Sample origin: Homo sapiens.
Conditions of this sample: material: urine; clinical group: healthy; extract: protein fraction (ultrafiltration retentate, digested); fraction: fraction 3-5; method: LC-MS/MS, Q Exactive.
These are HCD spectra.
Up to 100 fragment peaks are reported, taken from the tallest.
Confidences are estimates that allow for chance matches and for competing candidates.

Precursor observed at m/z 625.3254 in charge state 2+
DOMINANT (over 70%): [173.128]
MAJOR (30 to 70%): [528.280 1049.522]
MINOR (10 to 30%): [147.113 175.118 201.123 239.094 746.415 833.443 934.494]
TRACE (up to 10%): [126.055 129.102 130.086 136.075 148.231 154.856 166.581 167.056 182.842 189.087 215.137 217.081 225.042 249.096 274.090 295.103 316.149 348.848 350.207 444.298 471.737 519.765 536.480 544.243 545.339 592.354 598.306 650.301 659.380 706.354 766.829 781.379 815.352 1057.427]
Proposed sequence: SIDTSSNTAVVR [0.99]
Modifications: none
Elemental formula: C50H88N16O21
Calculated monoisotopic mass: 1248.6310 Da
Share of listed intensity explained: 61%
Cleavages seen: 7 of 11
Protein match: Cubilin (CUBN, O60494)
Species: Homo sapiens
Residues whose order the peaks leave open: S1-I2, T8-V11
Ion assignments: {"173.128": "a2", "175.118": "y1", "189.087": "int. TS", "201.123": "b2", "217.081": "int. DT", "316.149": "b3", "545.339": "y5", "659.380": "y6", "746.415": "y7", "833.443": "y8", "934.494": "y9", "1049.522": "y10"}